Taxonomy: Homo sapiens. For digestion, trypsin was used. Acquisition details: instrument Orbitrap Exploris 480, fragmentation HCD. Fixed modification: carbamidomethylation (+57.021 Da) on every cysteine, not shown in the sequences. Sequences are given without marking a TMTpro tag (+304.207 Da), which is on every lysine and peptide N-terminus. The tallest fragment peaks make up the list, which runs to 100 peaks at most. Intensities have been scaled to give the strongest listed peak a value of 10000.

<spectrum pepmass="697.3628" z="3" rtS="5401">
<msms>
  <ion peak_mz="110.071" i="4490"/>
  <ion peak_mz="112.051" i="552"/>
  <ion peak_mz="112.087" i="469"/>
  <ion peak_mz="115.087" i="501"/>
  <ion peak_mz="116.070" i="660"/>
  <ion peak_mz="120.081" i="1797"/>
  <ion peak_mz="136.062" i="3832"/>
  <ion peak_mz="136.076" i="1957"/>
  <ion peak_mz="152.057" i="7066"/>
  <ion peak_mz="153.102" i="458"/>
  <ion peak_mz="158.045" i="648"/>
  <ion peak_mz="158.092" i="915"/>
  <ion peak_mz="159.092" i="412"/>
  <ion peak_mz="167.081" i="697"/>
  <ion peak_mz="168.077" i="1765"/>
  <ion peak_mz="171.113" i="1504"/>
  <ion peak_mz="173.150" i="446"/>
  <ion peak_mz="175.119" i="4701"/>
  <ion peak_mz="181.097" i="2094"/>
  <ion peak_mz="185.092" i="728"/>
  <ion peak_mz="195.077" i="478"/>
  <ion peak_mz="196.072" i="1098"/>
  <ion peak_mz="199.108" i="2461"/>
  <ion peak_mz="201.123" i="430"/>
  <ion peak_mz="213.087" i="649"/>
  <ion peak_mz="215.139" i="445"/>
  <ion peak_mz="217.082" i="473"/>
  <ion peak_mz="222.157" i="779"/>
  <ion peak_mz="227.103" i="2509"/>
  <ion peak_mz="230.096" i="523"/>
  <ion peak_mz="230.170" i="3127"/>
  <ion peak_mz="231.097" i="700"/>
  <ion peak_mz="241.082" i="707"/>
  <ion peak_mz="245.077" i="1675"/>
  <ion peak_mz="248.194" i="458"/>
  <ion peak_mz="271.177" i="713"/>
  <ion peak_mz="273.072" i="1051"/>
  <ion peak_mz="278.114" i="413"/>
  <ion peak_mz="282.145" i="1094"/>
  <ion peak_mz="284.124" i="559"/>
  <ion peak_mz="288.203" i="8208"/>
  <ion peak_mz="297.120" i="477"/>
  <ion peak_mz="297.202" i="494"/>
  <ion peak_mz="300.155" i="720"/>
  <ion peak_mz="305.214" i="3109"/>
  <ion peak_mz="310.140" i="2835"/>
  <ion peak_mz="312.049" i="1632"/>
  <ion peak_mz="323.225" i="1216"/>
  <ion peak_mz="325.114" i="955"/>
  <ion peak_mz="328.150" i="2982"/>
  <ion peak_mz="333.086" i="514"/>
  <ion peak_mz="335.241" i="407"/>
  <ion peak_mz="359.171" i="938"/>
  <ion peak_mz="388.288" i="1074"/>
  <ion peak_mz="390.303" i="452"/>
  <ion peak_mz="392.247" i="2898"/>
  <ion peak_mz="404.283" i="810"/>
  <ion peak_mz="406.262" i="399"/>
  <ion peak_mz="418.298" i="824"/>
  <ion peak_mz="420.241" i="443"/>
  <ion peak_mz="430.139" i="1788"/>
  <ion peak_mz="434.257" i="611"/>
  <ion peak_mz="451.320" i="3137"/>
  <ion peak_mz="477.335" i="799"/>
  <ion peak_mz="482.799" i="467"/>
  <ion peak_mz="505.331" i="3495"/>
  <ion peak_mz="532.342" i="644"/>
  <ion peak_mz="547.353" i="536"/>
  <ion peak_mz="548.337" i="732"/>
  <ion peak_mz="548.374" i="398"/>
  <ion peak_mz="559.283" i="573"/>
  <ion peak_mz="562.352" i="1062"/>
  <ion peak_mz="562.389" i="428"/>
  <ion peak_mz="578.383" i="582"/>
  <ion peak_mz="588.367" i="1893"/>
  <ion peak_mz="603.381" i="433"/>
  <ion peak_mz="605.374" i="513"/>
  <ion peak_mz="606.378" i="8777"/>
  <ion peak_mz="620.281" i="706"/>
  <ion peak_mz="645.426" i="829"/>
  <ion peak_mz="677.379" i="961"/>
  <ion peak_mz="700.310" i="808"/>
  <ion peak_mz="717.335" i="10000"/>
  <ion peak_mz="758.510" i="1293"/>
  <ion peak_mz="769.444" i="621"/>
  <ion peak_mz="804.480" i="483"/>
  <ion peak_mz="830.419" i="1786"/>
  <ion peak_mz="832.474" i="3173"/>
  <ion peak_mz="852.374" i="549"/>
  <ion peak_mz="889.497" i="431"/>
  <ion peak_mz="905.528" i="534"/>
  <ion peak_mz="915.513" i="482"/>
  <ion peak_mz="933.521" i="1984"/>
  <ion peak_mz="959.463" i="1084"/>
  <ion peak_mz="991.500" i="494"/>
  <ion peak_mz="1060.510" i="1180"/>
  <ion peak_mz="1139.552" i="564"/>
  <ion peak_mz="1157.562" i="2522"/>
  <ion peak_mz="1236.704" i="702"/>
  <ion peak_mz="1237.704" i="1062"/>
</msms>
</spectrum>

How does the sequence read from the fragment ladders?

Precursor (3+) at m/z 697.3628: neutral mass 2089.067 Da.

y ions read from the C-terminal end; the starting point is water plus a proton (19.018):
y1 175.119: +156.101 = R
y2 288.203: +113.084 = L/I
y(n) 620.281: +332.078 = residues left unassigned
y(n) 717.335: +97.054 = P
y(n) 830.419: +113.084 = L/I
y(n) 959.463: +129.044 = E
y(n) 1060.510: +101.047 = T
y(n) 1157.562: +97.052 = P
Step from the last y ion to MH+: 932.51 = residues left unassigned

Reading from the N-terminal end, the b series starts at a proton (1.007):
b1 392.247: +391.240 = S with the terminal +304.21
b2 505.331: +113.084 = L/I
b3 606.378: +101.047 = T
b5 832.474: +226.096 = a gap that could be E + P
b6 933.521: +101.047 = T

Partial sequence: SLT(226.096 Da)TPTELP(332.078 Da)LR. Each L may be isoleucine.

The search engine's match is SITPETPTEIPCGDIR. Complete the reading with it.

- PE: calculated 226.095, observed 226.096
- C(+57.02)GD: calculated 332.079, observed 332.078
Total: 2089.069 Da calculated, 2089.067 Da from the precursor.

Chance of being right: 99%
Peak assignments:
ion	m/z
imm R-17	112.087
y1-17	158.092
y1	175.119
y2-17	271.177
int(TPT-18)	282.145
y2	288.203
int(TPT)	300.155
intact tag	305.214
int(TPE-18)	310.140
int(TPE)	328.150
int(CGD)	333.086
y6^2	359.171
b1	392.247
int(PCGD)	430.139
a2	477.335
b2	505.331
a3	578.383
b3-18	588.367
b3	606.378
y5	620.281
y6-17	700.310
y6	717.335
a5	804.480
y7	830.419
b5	832.474
a6	905.528
b6-18	915.513
b6	933.521
y8	959.463
y9	1060.510
y10-18	1139.552
y10	1157.562